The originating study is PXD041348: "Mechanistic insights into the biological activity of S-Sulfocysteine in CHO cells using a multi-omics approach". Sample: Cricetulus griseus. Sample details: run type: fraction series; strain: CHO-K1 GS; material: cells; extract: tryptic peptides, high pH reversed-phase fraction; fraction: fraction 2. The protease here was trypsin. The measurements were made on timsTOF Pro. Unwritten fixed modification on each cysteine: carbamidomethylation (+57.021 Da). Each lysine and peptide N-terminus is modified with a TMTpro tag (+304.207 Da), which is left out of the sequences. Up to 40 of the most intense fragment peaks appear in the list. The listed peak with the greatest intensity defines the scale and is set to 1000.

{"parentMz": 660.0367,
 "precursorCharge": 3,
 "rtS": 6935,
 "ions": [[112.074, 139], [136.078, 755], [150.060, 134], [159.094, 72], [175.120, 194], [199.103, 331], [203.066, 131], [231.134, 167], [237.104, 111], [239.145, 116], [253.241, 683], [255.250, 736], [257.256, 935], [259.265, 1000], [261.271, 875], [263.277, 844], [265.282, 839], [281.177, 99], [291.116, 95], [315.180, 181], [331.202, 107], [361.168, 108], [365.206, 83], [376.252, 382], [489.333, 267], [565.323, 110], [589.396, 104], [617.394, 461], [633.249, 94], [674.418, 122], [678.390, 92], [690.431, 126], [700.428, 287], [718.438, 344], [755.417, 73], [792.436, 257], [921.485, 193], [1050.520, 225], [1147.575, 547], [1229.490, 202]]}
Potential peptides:
1) ALQTLPEENYQVLR | 99%
PTMs: only the fixed ones
Mass error: +1.4 ppm
Intensity explained: 33%
Bond coverage: 10 of 13
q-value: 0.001
Specificity: one end was not made by the enzyme
Annotation: y1 at 175.120; y5 at 678.390; y6 at 792.436; y7 at 921.485; y8 at 1050.520; y9 at 1147.575; b1 at 376.252; b2 at 489.333; b3 at 617.394; b4 at 718.438; b4-H2O at 700.428; a3 at 589.396; int. PEENY at 633.249; immonium Y at 136.078